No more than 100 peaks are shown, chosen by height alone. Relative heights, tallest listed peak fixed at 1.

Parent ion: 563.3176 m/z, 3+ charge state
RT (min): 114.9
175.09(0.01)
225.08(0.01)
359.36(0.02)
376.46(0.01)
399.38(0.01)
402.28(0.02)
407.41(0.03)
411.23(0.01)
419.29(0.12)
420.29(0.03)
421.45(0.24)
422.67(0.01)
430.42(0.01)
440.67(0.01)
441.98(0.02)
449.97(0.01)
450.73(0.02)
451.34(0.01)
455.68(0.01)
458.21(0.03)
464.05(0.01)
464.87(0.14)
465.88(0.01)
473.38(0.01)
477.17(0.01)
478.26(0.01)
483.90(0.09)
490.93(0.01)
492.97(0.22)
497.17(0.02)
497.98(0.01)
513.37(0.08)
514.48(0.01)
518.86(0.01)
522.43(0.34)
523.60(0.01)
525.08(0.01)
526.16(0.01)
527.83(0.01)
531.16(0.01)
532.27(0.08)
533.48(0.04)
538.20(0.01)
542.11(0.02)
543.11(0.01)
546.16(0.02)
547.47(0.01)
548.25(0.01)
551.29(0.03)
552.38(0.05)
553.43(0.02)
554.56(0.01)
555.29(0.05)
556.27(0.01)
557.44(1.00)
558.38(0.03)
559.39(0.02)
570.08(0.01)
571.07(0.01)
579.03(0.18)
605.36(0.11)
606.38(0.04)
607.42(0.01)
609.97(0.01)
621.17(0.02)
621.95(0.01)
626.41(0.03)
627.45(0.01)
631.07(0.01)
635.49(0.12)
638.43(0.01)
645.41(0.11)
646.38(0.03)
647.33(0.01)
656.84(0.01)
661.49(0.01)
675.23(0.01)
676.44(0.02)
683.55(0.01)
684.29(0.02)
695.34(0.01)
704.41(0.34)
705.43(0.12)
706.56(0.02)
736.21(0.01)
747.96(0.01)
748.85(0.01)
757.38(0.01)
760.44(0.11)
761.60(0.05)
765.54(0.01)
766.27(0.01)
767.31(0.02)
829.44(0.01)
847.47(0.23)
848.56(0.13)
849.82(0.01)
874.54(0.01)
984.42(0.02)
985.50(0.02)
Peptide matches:
  (tmt)-EVFVHSDLLPFR, 0.99
Modifications: a TMT 6/10/11-plex tag on the N-terminus
Chemical formula: C77[13C]4H123N18[15N]O20
Mass error: +0.8 ppm
Intensity explained: 80%
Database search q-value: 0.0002
Protein match: Uncharacterized protein (PAPYR_2610, A0ABQ8UTS9)
Location: 1735-1746
Organism: Paratrimastix pyriformis
Fragment annotation:
419.29 y3
420.29 y3+i
421.45 b5^2
458.21 b2
464.87 b6^2
483.90 y8-H2O^2
492.97 y8^2
513.37 b7-H2O^2
522.43 b7^2
532.27 y4
557.44 p-H2O^3
579.03 b8^2
605.36 b3
606.38 b3+i
626.41 b9-H2O^2
635.49 b9^2
645.41 y5
646.38 y5+i
676.44 a4
704.41 b4
705.43 b4+i
760.44 y6
761.60 y6+i
847.47 y7
848.56 y7+i

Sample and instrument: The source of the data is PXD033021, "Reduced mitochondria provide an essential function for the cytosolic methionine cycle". The specimen is from Paratrimastix pyriformis. Cleavage enzyme: trypsin. Measured on Orbitrap Fusion (CID). Fragments were measured at unit resolution, so match them within 0.5 m/z.